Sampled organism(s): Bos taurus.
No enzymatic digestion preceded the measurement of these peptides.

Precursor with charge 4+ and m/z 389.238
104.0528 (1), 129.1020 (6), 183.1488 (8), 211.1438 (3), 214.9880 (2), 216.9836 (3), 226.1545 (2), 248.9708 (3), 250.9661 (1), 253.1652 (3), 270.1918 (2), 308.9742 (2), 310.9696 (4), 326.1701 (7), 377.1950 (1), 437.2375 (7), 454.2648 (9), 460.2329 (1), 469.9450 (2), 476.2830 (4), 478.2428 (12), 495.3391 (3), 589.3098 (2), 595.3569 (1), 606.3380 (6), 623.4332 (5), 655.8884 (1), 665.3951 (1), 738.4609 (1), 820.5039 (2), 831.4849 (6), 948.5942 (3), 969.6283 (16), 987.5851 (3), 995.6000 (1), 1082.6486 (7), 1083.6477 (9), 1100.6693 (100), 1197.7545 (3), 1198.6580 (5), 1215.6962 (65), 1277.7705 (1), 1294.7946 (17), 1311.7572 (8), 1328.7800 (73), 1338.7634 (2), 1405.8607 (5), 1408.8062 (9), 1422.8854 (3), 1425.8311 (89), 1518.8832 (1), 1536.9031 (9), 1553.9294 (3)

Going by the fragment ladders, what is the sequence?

The precursor has m/z 389.238 and charge 4+, which gives a neutral mass of 1552.923 Da.

y ions read from the C-terminal end; the starting point is water plus a proton (19.018):
y 377.1950: +358.1772 = a gap, not read here
y 478.2428: +101.0478 = T
y 606.3380: +128.0952 = K
y 831.4849: +225.1469 = possibly K + P
y 987.5851: +156.1002 = R
y 1100.6693: +113.0842 = L/I
y 1215.6962: +115.0269 = D
y 1328.7800: +113.0838 = L/I
y 1425.8311: +97.0511 = P
The last y ion falls 128.10 short of MH+, which corresponds to K

b ladder from the N-terminus, baseline proton = 1.007:
b2 226.1545: +225.1472 = possibly K + P
b4 454.2648: +228.1103 = possibly D + L/I, or E + V, or M + P
b 820.5039: +366.2391 = a gap, not read here
b 948.5942: +128.0903 = K

b 820.5039 plus y 831.4849 differs from the neutral mass plus two protons by 97.05 = P

Sequence with mass gaps: KPLDLRPKKT<358.1772>. Any L could be I.

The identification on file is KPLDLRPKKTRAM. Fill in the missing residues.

RAM weighs 358.179, for the gap of 358.1772.
The whole peptide comes to 1552.924 Da, against 1552.923 measured.

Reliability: 0.99
Annotated peaks: 377.1950 is y3, 478.2428 is y4, 606.3380 is y5, 831.4849 is y7, 987.5851 is y8, 1100.6693 is y9, 1215.6962 is y10, 1328.7800 is y11, 1425.8311 is y12, 226.1545 is b2, 454.2648 is b4, 820.5039 is b7, 948.5942 is b8, 460.2329 is y4-H2O, 589.3098 is y5-NH3, 1083.6477 is y9-NH3, 1311.7572 is y11-NH3, 655.8884 is y11-H2O(2+), 1408.8062 is y12-NH3, 437.2375 is b4-NH3, 1553.9294 is prec, 183.1488 is internal PL-CO, 211.1438 is internal PL, 270.1918 is internal LR, 326.1701 is internal PLD, 495.3391 is internal LRPK, 595.3569 is internal PLDLR, 104.0528 is imm. M